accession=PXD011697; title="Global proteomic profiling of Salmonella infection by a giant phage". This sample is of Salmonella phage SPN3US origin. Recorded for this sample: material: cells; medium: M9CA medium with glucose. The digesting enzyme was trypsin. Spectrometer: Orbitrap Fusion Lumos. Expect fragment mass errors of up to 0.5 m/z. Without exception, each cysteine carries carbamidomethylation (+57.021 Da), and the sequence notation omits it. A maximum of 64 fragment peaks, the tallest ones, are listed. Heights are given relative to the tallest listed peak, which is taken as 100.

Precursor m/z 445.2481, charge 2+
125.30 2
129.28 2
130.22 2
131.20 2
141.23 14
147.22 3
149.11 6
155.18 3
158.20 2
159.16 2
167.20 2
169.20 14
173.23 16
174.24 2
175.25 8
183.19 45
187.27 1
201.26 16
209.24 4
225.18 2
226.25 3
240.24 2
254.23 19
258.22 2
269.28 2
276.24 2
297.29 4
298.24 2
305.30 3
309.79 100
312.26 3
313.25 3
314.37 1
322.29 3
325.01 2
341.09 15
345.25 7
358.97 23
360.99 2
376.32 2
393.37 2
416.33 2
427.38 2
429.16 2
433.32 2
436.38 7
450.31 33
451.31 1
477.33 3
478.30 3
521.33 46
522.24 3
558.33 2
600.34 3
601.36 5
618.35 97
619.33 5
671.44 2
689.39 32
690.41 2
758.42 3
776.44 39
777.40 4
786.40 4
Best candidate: LSAPAGAFR [99%]
PTMs: none
Precursor mass error: -0.1 ppm
Share of listed intensity explained: 77%
Bonds covered: 8 of 8
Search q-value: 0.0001
Precursor neutral mass: 888.482 Da
Order taken from the database: none
Interpreted peaks: 173.23 -> a(2), 175.25 -> y(1), 183.19 -> b(2)-18, 201.26 -> b(2), 254.23 -> b(3)-18, 305.30 -> y(2)-17, 309.79 -> y(6)(2+), 322.29 -> y(2), 345.25 -> y(7)(2+), 393.37 -> y(3), 436.38 -> parent-18(2+), 450.31 -> y(4), 451.31 -> y(4)+i, 521.33 -> y(5), 522.24 -> y(5)+i, 600.34 -> y(6)-18, 601.36 -> y(6)-17, 618.35 -> y(6), 619.33 -> y(6)+i, 689.39 -> y(7), 690.41 -> y(7)+i, 758.42 -> y(8)-18, 776.44 -> y(8), 777.40 -> y(8)+i